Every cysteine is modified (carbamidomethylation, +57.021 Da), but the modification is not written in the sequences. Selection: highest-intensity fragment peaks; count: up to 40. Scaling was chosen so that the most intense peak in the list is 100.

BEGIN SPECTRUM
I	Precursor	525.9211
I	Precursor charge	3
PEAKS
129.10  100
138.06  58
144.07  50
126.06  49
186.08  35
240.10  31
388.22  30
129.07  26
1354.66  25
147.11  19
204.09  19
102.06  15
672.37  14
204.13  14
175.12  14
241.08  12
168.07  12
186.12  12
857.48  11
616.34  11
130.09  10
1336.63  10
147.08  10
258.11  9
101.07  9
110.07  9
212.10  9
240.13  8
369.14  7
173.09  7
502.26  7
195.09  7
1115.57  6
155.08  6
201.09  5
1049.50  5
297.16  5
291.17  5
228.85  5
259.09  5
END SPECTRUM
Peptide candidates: not identified

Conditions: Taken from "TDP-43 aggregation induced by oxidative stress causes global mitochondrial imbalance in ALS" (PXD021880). Organism(s): Mus musculus. The enzyme used for digestion was trypsin. Data were collected on Q Exactive HF. Fragment m/z values are singly charged equivalents where a charge could be assigned, and as recorded otherwise.